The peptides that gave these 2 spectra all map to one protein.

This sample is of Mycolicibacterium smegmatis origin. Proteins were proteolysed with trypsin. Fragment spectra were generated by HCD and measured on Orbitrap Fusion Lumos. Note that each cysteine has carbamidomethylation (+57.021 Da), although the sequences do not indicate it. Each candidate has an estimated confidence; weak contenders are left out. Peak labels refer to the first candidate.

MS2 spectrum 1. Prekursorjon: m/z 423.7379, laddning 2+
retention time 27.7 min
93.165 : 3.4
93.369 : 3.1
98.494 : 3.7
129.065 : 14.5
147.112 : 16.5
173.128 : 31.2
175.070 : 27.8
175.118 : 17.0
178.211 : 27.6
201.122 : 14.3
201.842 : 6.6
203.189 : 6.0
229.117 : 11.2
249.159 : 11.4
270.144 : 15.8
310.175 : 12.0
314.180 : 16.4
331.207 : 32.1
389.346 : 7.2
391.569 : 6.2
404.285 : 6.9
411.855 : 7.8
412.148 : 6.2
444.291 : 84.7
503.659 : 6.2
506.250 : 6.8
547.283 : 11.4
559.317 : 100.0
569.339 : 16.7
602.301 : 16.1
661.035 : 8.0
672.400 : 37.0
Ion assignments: 175.118: y1+, 331.207: y3+, 444.291: y4+, 559.317: y5+, 672.400: y6+, 175.070: b2+, 314.180: y3-NH3+, 270.144: b3-H2O+, 173.128: internal SL-CO, 201.122: internal SL, 229.117: internal LD
Suggested sequence: SSLDLGVR
Est. probability: 99%
Alternative assignments: none in contention

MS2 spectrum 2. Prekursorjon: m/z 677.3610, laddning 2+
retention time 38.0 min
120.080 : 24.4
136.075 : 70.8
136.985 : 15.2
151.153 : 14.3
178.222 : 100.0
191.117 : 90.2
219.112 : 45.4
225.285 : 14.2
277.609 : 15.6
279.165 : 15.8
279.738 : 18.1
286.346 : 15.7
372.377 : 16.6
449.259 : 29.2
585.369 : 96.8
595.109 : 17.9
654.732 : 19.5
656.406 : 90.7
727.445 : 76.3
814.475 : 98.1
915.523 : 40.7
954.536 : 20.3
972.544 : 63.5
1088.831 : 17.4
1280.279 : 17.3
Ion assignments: 585.369: y5+, 656.406: y6+, 727.445: y7+, 814.475: y8+, 915.523: y9+, 972.544: y10+, 219.112: b2+, 449.259: y9-H2O++, 954.536: y10-H2O+, 191.117: a2+, 120.080: imm(F), 136.075: imm(Y)
Suggested sequence: AFYGTSAAPLTVR
Est. probability: 99%
Alternative assignments: none in contention

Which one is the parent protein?
Pre-mycofactocin glycosyltransferase (mftF, A0QSC1).

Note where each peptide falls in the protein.
SSLDLGVR (210-217), AFYGTSAAPLTVR (295-307).

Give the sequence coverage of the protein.
21 of its 470 residues (4%).